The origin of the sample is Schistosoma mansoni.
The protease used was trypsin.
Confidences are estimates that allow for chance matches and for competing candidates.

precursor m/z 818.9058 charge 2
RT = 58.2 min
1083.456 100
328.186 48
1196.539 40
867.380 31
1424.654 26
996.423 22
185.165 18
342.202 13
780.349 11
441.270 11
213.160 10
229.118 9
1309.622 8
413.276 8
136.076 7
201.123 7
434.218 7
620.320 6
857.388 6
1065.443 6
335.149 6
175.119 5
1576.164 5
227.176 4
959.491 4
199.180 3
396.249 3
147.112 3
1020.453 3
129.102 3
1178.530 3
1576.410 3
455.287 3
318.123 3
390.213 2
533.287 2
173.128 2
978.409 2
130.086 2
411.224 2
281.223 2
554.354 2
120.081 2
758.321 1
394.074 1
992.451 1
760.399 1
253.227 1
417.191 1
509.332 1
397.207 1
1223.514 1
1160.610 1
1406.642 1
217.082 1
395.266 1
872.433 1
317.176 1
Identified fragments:
173.13	internal LS-CO
175.12	y1
185.17	a2
199.18	internal LL-CO
201.12	internal LS
213.16	b2
217.08	internal SE
227.18	internal LL
229.12	internal DL
318.12	y2-NH3
328.19	b3
335.15	y2
342.20	internal DLL
413.28	a4
417.19	y3-NH3
434.22	y3
441.27	b4
533.29	y4
554.35	b5
620.32	y5
780.35	y6
867.38	y7
978.41	y8-H2O
996.42	y8
1065.44	y9-H2O
1083.46	y9
1178.53	y10-H2O
1196.54	y10
1309.62	y11
1406.64	y12-H2O
1424.65	y12
ID: LVDLLSESC(cam)SVVC(cam)R
Assignment confidence: 99%
PTMs: carbamidomethylation on C9 and carbamidomethylation on C13 | Chemical formula: C67H117N19O24S2 | Precursor error: +0.6 ppm | Cleavages seen: 12 of 13 | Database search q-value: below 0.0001
Likely co-fragmented peptide: RPGDC(cam)ATVYSDASLAQQELGWK [z=3] - y1 147.11, y3 390.21, b7 758.32, y6 760.40, b8 857.39, y8 959.49, b9 1020.45